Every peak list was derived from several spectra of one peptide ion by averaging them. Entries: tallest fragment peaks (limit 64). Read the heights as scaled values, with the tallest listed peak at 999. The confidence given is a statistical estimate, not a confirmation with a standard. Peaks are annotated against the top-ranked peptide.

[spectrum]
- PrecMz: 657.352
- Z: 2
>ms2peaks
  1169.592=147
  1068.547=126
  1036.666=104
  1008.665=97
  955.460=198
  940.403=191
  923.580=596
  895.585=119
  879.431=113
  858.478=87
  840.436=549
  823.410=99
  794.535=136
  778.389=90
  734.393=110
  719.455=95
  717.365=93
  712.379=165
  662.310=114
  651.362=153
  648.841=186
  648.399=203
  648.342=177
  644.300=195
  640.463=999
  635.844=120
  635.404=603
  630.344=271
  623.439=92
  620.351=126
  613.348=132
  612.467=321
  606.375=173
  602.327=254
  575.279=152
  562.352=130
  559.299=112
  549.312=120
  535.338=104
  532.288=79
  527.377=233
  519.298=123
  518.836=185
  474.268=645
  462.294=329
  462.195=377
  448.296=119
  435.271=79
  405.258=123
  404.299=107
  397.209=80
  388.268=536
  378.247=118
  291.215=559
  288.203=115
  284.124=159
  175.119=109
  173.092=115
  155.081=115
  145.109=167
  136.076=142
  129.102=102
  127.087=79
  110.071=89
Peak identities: y(1) +R 175.119, y(2) +L 288.203, y(3) +F 435.271, y(4) +N 549.312, y(5) +Y 712.379, y(6) +Q 840.436, y(7) +D 955.460, y(8) +L 1068.547, b(3) +[iTRAQ4plex]-TLD 474.268, b(4) +Q 602.327, b(6) +YN 879.431, y(4)-NH3 532.288, y(6)-NH3 823.410, precursor-H2O++ 648.342, precursor-NH3++ 648.841, imm(Y) 136.076, intact tag 145.109
Match: [iTRAQ4plex]-TLDQYNFLR (confident, 99%)
Formula: C57[13C]3H92N15[15N]O17; Calculated monoisotopic mass: 1312.6897 Da; Intensity explained: 26%; Bond coverage: 8 of 8

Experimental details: The sample was taken from Plasmodium falciparum. Fragmentation was carried out by HCD.